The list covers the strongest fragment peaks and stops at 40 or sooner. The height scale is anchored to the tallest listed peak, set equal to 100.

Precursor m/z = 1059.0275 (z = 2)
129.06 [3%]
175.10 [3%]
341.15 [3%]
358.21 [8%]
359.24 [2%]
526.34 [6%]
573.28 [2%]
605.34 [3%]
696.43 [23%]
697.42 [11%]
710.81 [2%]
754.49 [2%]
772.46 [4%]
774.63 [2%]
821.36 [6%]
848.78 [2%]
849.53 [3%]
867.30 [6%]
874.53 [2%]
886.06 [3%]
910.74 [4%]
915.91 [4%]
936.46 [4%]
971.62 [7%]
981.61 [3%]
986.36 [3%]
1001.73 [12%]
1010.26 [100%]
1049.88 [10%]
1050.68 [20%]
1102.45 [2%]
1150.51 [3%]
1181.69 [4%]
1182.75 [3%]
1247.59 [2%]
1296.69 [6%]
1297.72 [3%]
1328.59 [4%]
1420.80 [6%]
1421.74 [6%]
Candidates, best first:
1) LARVENALNSIDSESNQEK: near certain
Formula: C86H145N27O35
Theoretical neutral mass: 2116.0396 Da
Precursor error: +0.4 ppm
Matched intensity: 18%
Bonds covered: 6 of 18
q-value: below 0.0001
Annotation: y1-H2O 129.06, b3 341.15, y5 605.34, b7 754.49, y7 821.36, b8-H2O 849.53, y8 936.46, b9 981.61, precursor-H2O(2+) 1049.88, b11 1181.69, b11 iso1 1182.75, b12 1296.69, b12 iso1 1297.72

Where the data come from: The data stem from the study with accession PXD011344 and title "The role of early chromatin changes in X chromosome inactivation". The sample comes from Mus musculus. Sample conditions: strain: TX1072 female embryonic stem cell line or derived clone; material: embryonic stem cell nuclear extract; extract: anti-FLAG immunoprecipitation, on-bead digest. Digest: trypsin. Precursors were fragmented using HCD; instrument: Orbitrap Fusion. Fragment m/z values are accurate only to about 0.5.